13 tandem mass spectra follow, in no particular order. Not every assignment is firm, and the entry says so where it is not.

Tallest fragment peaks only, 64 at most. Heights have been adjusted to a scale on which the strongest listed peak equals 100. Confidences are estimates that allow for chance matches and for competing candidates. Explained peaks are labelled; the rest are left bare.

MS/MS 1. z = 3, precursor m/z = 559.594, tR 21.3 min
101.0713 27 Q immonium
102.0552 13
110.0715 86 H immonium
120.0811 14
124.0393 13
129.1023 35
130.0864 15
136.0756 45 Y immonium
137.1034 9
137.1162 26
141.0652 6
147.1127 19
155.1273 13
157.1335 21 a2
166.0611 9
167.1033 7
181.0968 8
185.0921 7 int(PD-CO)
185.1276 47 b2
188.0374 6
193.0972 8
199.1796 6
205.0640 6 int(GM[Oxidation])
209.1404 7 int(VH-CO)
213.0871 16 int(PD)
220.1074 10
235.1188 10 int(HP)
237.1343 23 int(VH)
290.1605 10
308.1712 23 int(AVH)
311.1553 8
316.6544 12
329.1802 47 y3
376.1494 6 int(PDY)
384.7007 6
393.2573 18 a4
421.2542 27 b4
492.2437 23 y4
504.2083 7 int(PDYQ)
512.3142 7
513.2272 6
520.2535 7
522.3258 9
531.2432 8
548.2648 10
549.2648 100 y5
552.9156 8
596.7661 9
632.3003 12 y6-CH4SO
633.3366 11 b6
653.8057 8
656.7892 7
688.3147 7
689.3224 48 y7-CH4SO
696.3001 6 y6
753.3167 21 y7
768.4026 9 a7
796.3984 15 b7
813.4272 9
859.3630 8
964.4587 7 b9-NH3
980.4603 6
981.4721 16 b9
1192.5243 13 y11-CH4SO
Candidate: IAVHPDYQGM[Oxidation]GYGSR[Label:13C(6)15N(4)] (prob. 99%)

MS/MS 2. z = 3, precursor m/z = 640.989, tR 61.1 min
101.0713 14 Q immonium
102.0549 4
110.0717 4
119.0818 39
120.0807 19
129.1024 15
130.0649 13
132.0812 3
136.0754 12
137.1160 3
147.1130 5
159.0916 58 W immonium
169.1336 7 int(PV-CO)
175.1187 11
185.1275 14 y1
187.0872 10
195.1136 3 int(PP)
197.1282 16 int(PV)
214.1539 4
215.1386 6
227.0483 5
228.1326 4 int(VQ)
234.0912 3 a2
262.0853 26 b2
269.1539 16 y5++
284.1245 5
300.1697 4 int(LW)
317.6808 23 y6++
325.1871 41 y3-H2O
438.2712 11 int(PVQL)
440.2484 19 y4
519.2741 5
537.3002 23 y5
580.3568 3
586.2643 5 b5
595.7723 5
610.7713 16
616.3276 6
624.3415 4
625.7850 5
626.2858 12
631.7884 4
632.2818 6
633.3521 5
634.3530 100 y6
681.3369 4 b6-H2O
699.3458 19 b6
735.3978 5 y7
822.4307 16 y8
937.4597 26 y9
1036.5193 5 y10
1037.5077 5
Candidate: TC[Carbamidomethyl]PVQLWVDSTPPPGTR[Label:13C(6)15N(4)] (prob. 99%)

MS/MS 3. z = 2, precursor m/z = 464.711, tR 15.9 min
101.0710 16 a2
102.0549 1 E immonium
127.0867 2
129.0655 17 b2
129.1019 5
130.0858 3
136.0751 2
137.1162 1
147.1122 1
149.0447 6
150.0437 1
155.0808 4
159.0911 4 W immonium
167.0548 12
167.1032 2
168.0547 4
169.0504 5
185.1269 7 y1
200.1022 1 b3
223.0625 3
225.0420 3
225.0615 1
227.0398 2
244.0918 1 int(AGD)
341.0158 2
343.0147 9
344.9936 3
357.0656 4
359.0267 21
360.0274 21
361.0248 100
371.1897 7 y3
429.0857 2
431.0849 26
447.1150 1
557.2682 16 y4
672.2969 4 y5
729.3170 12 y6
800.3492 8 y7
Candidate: GAAGDWGER[Label:13C(6)15N(4)] (prob. 99%)

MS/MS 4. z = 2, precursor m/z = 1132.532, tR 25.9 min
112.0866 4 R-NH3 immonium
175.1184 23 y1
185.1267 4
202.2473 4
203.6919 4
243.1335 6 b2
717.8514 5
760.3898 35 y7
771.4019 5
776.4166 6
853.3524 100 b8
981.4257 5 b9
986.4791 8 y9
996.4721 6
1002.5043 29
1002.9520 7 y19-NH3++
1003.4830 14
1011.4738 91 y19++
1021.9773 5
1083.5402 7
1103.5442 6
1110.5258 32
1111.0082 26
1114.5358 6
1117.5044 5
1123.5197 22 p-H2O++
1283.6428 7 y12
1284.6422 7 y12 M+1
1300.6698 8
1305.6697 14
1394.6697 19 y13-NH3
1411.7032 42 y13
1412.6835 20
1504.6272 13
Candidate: LEPSTSTDQPVTPEPTSQATR with a sodium ion in place of a proton (+21.982 Da); the site is not settled (prob. 40%)

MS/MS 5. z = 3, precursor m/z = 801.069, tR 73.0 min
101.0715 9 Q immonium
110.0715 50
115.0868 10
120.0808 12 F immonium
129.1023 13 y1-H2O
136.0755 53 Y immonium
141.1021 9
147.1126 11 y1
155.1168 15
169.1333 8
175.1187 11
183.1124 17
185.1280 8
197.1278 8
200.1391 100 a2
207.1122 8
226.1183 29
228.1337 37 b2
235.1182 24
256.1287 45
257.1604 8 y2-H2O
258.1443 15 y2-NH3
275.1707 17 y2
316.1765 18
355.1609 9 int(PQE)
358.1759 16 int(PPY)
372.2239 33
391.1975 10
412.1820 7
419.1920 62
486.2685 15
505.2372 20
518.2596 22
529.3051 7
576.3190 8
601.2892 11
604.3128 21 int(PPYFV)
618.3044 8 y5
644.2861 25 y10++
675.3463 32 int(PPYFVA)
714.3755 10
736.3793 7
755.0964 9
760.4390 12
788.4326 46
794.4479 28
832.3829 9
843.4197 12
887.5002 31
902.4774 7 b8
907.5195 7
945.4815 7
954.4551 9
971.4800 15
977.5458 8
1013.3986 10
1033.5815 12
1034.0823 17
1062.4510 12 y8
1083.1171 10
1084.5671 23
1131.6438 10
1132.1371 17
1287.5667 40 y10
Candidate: NIPPYFVALVPQEE[Carbamidomethyl]ELDDQK (prob. 10%); or NIPPYFVALVPQEEE[Carbamidomethyl]LDDQK (prob. 10%); or NIPPYFVALVPQE[Carbamidomethyl]EELDDQK (prob. 10%)

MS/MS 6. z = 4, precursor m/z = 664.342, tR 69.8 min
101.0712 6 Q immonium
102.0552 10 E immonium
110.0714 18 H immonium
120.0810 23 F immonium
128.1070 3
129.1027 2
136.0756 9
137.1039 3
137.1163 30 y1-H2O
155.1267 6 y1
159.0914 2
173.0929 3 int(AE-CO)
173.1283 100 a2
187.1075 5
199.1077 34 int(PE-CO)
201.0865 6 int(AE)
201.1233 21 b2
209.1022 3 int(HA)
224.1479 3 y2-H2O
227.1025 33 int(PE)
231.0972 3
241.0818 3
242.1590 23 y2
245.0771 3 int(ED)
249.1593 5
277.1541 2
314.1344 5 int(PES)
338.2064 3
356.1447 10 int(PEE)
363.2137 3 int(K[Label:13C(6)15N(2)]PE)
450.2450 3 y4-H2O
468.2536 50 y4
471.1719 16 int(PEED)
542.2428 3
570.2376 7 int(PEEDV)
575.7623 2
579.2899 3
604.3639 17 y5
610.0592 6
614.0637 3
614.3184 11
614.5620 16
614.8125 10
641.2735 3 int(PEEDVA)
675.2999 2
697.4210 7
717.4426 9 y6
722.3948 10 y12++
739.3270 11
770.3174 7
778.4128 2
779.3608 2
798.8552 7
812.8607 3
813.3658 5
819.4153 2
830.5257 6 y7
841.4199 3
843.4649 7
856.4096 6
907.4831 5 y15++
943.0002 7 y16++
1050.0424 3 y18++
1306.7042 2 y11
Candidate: SLPEEDVAEIQHAEEFLIK[Label:13C(6)15N(2)]PESK[Label:13C(6)15N(2)] (prob. 99%)

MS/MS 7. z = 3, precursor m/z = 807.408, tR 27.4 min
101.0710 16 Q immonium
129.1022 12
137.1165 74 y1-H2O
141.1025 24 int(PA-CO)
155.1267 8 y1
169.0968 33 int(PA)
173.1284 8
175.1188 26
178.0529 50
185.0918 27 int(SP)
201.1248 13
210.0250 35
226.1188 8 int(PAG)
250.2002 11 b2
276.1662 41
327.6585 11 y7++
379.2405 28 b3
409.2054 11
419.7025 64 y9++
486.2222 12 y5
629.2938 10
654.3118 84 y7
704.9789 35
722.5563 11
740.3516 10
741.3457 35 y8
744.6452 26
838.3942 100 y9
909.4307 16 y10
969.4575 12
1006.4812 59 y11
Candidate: LK[Label:13C(6)15N(2)]EPGPPLASSQGGSPAPSPAGC[Carbamidomethyl]GGK[Label:13C(6)15N(2)] (prob. 90%)

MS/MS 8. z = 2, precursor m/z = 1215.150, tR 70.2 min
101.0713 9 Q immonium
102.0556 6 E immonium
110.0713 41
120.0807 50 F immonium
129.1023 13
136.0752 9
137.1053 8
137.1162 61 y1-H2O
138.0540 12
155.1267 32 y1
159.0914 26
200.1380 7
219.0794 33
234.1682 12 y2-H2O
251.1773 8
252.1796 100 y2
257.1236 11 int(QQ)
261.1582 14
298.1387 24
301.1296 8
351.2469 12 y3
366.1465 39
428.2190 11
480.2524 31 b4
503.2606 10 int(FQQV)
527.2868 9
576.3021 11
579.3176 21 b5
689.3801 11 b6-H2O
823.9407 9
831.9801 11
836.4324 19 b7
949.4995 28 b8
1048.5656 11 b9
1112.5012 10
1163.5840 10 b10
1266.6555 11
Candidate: K[Label:13C(6)15N(2)]VEDVQELVDNELGFQQVVPK[Label:13C(6)15N(2)] (prob. 90%)

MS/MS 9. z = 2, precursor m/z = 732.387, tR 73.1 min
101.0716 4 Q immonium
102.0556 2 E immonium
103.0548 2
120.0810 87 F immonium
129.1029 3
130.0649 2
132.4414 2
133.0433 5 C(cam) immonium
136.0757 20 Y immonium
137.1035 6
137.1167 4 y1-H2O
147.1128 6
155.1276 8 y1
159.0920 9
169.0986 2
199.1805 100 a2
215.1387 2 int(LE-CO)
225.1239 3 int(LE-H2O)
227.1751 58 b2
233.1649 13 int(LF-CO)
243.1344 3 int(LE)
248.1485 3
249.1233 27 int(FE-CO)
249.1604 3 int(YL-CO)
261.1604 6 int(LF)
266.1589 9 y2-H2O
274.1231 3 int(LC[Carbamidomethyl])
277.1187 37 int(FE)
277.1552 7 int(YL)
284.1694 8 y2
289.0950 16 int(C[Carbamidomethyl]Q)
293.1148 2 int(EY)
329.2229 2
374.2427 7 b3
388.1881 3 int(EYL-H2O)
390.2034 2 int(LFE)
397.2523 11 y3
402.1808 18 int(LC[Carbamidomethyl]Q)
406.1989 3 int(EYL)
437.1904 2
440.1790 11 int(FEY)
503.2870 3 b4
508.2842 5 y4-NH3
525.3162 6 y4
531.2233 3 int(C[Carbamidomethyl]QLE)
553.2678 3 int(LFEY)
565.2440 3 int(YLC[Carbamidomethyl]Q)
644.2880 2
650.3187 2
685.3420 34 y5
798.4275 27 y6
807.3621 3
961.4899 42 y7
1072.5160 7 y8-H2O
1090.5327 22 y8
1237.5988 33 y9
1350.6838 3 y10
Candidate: LLFEYLC[Carbamidomethyl]QLEK[Label:13C(6)15N(2)] (prob. 99%)

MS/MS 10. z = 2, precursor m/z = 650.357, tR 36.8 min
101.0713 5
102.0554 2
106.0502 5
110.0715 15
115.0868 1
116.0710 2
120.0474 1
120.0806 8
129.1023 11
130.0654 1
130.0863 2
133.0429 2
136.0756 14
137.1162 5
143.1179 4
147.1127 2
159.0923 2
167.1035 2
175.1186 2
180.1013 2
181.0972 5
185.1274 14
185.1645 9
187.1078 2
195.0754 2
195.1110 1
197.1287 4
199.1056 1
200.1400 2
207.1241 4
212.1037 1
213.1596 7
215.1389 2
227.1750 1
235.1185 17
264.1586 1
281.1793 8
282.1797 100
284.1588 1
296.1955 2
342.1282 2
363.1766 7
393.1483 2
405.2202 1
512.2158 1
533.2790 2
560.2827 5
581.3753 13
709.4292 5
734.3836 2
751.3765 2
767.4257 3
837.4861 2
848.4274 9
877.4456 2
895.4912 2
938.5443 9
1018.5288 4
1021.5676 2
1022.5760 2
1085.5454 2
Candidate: not identified

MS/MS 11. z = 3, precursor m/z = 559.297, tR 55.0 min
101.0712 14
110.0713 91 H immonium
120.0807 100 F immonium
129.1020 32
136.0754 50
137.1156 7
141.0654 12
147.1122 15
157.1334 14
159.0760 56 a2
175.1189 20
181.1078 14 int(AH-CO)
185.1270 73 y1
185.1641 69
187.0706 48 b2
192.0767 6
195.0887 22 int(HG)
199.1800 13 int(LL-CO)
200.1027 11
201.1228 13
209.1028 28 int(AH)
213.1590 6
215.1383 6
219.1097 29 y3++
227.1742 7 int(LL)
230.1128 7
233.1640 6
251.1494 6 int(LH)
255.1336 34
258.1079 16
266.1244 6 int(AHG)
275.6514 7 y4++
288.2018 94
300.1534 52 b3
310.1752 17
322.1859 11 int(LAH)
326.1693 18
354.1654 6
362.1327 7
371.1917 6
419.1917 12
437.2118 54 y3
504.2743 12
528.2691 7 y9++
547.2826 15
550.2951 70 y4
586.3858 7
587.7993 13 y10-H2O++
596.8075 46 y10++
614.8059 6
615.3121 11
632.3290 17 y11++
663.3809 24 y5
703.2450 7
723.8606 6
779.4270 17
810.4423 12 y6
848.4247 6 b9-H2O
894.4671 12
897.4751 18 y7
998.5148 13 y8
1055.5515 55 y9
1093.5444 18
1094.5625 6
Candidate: DALLAHGTSFLLHDR[Label:13C(6)15N(4)] (prob. 99%)

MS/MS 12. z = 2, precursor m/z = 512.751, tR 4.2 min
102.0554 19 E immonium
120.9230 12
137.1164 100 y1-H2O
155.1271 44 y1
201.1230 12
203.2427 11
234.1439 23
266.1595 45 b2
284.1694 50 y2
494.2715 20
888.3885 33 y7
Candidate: K[Label:13C(6)15N(2)]EMTNEEK[Label:13C(6)15N(2)] (prob. 99%)

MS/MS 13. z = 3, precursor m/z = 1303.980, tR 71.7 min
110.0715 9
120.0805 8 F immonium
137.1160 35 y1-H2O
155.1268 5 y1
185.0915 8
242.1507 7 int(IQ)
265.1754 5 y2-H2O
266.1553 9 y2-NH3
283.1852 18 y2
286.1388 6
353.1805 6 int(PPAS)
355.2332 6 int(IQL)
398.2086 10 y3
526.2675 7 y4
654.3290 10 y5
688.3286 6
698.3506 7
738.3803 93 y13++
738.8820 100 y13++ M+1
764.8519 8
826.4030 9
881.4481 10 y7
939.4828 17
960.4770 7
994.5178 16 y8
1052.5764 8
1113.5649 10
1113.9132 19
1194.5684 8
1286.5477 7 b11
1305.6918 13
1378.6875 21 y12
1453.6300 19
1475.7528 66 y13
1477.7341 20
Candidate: IK[Label:13C(6)15N(2)]TESEEAC[Carbamidomethyl]TEIQLLTTASSSFPPASELNLQQDQK[Label:13C(6)15N(2)] (prob. 90%)

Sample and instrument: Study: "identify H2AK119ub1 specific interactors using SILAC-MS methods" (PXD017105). The biological material was derived from Homo sapiens. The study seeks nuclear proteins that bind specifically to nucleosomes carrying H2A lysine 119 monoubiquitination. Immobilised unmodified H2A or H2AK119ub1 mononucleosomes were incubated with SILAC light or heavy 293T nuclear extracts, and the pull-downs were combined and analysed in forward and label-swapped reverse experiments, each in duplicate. Sample conditions: strain: HEK293T; material: nuclear extract pull-down; extract: mononucleosome pull-down, in-gel digest; bait: H2AK119ub1 mononucleosome and unmodified H2A mononucleosome mixed. Peptides were generated by digestion with trypsin. The measurements used Q Exactive as the mass spectrometer and HCD for fragmentation.